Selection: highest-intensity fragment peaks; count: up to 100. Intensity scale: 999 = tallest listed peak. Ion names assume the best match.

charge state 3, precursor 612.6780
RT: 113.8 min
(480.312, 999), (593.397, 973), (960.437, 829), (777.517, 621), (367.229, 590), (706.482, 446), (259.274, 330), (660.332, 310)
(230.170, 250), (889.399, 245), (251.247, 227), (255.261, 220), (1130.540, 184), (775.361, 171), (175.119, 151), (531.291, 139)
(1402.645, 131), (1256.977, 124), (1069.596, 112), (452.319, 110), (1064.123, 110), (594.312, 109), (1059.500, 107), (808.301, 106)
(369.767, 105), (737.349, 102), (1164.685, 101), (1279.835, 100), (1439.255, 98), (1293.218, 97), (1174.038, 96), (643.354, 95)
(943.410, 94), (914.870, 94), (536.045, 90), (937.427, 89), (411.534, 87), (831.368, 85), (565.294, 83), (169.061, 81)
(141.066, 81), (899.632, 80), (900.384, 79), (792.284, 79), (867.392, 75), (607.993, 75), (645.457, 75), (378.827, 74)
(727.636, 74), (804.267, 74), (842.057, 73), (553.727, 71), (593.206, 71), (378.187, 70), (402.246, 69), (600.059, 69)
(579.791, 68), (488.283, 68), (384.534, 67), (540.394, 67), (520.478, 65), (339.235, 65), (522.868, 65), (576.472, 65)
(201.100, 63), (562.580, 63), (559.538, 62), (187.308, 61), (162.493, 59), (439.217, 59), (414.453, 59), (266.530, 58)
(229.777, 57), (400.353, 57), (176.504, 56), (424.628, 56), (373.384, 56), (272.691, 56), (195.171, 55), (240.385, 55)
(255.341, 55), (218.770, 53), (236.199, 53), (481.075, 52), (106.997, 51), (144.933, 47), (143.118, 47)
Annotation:
m/z 175.119: y1+
m/z 230.170: whole tag
m/z 339.235: a1+
m/z 367.229: b1+
m/z 402.246: y3+
m/z 452.319: a2+
m/z 480.312: b2+
m/z 531.291: y4+
m/z 593.397: b3+
m/z 660.332: y5+
m/z 706.482: b4+
m/z 775.361: y6+
m/z 777.517: b5+
m/z 889.399: y7+
m/z 943.410: y8-NH3+
m/z 960.437: y8+
m/z 1059.500: y9+
m/z 1130.540: y10+
Proposed peptides:
  (+229.16)-HILLAVANDEELNR (prob. 0.99)
PTMs: a TMT 6/10/11-plex tag on the N-terminus | Molecular formula: C77[13C]4H135N22[15N]O25 | Calculated mass: 1835.0104 Da | Explained intensity: 53% | Cleavages seen: 12 of 13 | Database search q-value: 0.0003 | Residues the ladder does not order: L12-N13

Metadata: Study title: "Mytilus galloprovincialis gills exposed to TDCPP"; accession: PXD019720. The biological source of the sample is Mytilus galloprovincialis. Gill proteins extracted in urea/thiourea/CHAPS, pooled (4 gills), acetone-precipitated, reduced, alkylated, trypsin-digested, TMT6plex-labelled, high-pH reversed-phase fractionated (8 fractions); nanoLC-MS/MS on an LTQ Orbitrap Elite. Sample conditions: run type: fraction series; material: gills; mixed conditions: control, solvent control (acetone) and TDCPP 10 µg/L at 7 and 28 days; extract: high pH reversed-phase peptide fraction; fraction: fraction 4. Digest: trypsin. These spectra were measured on LTQ Orbitrap Elite.